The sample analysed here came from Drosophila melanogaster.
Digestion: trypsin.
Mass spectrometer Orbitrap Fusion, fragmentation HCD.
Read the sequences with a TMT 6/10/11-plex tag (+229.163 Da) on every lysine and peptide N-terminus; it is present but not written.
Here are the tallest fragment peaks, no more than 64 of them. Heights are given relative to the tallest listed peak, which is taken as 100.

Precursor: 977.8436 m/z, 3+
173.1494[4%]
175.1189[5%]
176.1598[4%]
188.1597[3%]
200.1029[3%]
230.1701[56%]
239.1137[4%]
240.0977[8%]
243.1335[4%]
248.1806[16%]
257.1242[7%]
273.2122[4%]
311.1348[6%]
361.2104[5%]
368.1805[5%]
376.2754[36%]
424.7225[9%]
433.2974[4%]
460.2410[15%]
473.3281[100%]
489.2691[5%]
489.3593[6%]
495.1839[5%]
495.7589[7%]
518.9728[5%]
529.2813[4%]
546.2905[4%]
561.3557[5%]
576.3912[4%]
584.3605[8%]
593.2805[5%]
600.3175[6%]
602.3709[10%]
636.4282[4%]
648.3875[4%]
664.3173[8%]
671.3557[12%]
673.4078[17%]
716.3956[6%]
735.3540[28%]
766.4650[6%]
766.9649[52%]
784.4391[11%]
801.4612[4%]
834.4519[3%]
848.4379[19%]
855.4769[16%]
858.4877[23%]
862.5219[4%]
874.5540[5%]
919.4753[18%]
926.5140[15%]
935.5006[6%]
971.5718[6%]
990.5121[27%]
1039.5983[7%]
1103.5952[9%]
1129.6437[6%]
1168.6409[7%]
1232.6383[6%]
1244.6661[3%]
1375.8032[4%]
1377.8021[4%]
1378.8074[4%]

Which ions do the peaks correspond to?
| m/z | ion |
|---|---|
| 200.1029 | AQ internal |
| 230.1701 | intact tag |
| 243.1335 | IE internal |
| 257.1242 | QQ internal |
| 376.2754 | y(1) |
| 473.3281 | y(2) |
| 529.2813 | b(3)-CH4SO |
| 584.3605 | y(3)-H2O |
| 593.2805 | b(3) |
| 600.3175 | b(4)-CH4SO |
| 602.3709 | y(3) |
| 664.3173 | b(4) |
| 671.3557 | b(5)-CH4SO |
| 673.4078 | y(4) |
| 735.3540 | b(5) |
| 784.4391 | y(5)-NH3 |
| 801.4612 | y(5) |
| 848.4379 | b(6) |
| 855.4769 | b(7)-CH4SO |
| 858.4877 | y(6) |
| 919.4753 | b(7) |
| 926.5140 | b(8)-CH4SO |
| 971.5718 | y(7) |
| 990.5121 | b(8) |
| 1039.5983 | b(9)-CH4SO |
| 1103.5952 | b(9) |
| 1129.6437 | y(9) |
| 1168.6409 | b(10)-CH4SO |
| 1232.6383 | b(10) |
| 1244.6661 | y(10) |

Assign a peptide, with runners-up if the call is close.
M[Oxidation]SEAALAAIEAQQQDGTIGQAEPK, 0.99